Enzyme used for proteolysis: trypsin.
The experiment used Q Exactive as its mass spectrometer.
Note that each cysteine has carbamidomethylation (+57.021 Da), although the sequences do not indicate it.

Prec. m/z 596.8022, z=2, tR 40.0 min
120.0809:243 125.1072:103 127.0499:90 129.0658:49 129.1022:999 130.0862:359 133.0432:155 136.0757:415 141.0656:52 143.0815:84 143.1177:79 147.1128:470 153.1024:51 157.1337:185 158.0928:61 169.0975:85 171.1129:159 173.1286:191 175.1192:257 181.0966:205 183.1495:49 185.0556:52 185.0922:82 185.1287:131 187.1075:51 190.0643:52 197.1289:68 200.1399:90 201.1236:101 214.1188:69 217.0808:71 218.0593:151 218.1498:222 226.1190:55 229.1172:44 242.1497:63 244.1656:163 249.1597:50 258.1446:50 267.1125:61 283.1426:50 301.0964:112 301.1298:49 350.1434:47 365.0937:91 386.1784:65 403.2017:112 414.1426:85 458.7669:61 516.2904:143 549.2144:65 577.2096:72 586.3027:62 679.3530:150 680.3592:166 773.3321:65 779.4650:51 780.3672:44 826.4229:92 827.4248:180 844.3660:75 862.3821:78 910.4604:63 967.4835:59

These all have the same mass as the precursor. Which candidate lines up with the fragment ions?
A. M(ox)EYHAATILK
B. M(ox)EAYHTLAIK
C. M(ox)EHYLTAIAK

C - M(ox)EHYLTAIAK. Compare the matched b and y ions: 3 for A, 3 for B and 7 for C.

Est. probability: 0.90
Fragment matches:
ion	m/z
y1-H2O	129.1022
y1	147.1128
immonium Y	136.0757
y1-NH3	130.0862
y2	218.1498
y2-NH3	201.1236
y2-H2O	200.1399
b3	414.1426
b7	862.3821
b7-H2O	844.3660
b4	577.2096
a4	549.2144
b6-H2O	773.3321
y8++	458.7669
y7	779.4650
b3-CH4SO	350.1434
Likely co-fragmented peptide: CGM(ox)FYINNR/2 at m/z 595.76, with y1 175.1192, b2 218.0593, b3 365.0937, y3 403.2017, y4 516.2904, y5 679.3530, y6 826.4229